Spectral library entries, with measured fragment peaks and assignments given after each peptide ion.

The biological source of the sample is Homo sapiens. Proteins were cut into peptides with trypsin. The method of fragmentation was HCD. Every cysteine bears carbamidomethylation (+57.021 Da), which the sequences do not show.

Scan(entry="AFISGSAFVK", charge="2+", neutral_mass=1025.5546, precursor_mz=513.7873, mz=np.array([110.071,111.045,120.081,127.873,129.055,129.102,130.086,136.076,145.063,147.065,147.113,163.054,173.128,175.071,175.120,185.130,185.164,191.102,191.119,201.125,203.067,219.094,219.113,227.177,233.165,235.145,246.158,246.182,251.103,255.208,263.139,282.484,284.008,285.121,303.129,305.820,322.141,332.197,335.175,348.189,363.166,393.250,414.177,417.219,422.202,432.188,435.227,444.312,450.200,465.957,466.298,471.266,481.134,488.247,506.265,531.258,549.271,562.268,562.767,579.804,603.473,608.342,611.305,663.357,672.411,677.367,678.424,695.375,765.452,808.458,817.429,851.414,928.510,929.511]), intensity=np.array([1,2,69,1,2,8,2,29,1,1,4,1,3,2,3,1,1,3,78,9,2,3,49,2,9,27,2,9,2,4,3,2,2,2,2,2,4,3,2,2,2,9,2,2,3,7,3,2,12,2,2,4,2,3,2,3,3,3,3,2,2,30,3,7,2,3,2,100,22,62,2,2,3,4]), assignment=["","","immonium F","","","y1-H2O","y1-NH3","","SG internal","","y1","","IS-CO internal","","","","","","a2","IS internal","","","b2","","","","","y2","","","","","","","SGSA internal","","","b3","","y7²⁺","GSAF internal","y3","","","","","","","","","","","","","","","","","","","","y6","","","","y7-H2O","","y7","","y8","","","",""])
Match confidence: confident

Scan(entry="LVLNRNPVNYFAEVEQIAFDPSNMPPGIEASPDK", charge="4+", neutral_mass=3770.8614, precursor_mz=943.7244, mz=np.array([262.141,278.112,281.123,284.124,288.203,299.136,304.162,311.172,313.185,325.188,332.160,334.140,337.225,348.156,353.183,354.178,357.176,359.193,365.219,402.177,419.094,424.218,430.178,440.286,446.225,457.236,466.240,484.325,494.261,505.691,505.763,517.264,545.204,592.334,646.305,652.328,657.864,665.869,693.366,695.371,701.381,710.439,711.835,720.338,756.436,757.398,759.371,763.304,765.900,766.406,815.934,816.416,827.478,828.936,864.406,865.948,878.559,880.457,881.443,882.420,895.459,906.556,913.464,979.485,988.457,992.496,1010.517,1020.602,1029.552,1066.004,1079.518,1141.554,1161.552,1183.655,1217.620,1330.733,1331.727,1401.754,1402.753,1439.695,1441.675,1530.798,1531.804,1629.860,2410.197,2727.285,3534.370]), intensity=np.array([2,2,4,2,2,15,2,3,2,3,2,2,3,2,3,2,4,10,2,3,2,3,9,2,7,3,2,3,4,2,41,6,4,10,10,9,2,2,2,3,3,15,3,4,3,3,3,3,7,12,2,12,3,2,13,2,7,3,3,7,3,16,34,3,3,4,100,15,6,3,3,8,3,13,4,9,10,3,4,15,3,8,11,3,3,3,3]), assignment=["y2","NY internal","PSN-H2O internal","","","PSN internal","","NPV internal","","","","AFD internal","","FAE internal","","","VEQ internal","y3","PPGI internal","","","","PSNM internal","b4","y4","y9²⁺","","","PPGIE internal","","y10²⁺","y5","","b10²⁺","y6","","","b11²⁺","","","b12²⁺","b6","y14-NH3²⁺","y14²⁺","","b13-NH3²⁺","","","b13²⁺","b13²⁺ isotope","","y8","","","","","a8","","","","y9-H2O","b8","y9","","","y10-H2O","y10","b9","","","","y11","","b10","","b11","b11 isotope","b12","b12 isotope","y14","","b13","b13 isotope","b14","","",""])
Match confidence: confident